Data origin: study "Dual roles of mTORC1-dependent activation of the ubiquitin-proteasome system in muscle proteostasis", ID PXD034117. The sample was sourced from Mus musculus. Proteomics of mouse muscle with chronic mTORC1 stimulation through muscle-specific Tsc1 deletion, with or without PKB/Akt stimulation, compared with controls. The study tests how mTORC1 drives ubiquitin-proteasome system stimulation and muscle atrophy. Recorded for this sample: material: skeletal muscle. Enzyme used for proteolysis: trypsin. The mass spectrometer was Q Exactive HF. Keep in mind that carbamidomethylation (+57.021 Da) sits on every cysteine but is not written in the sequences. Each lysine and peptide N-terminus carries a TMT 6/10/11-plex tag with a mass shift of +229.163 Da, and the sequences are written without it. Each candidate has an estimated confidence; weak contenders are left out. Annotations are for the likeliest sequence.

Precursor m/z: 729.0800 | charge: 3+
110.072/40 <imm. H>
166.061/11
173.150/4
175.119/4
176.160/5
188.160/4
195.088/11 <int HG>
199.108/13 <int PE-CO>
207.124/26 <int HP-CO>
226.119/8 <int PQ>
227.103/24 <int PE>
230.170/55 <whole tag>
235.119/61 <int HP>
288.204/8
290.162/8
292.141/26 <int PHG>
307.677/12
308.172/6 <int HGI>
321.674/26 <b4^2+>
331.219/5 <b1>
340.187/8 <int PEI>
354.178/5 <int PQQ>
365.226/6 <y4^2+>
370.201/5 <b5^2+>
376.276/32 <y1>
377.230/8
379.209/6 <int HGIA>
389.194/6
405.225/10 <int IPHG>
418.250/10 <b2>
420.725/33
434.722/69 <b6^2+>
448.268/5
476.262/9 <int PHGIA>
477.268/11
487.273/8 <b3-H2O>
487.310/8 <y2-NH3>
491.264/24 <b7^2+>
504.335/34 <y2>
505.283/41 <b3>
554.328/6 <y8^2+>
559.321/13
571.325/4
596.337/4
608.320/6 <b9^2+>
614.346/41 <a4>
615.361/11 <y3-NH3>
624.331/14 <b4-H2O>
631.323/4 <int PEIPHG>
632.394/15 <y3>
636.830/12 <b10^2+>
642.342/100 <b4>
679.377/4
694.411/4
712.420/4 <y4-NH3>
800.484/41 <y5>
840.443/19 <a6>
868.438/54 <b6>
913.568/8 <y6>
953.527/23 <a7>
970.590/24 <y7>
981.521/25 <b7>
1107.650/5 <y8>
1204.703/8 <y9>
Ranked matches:
- TSSHPEIPHGIAPQQK - secure
Modifications: only the fixed ones | Precursor mass error: +5.7 ppm | Protein's organism: Mus musculus | Residues the ladder does not order: none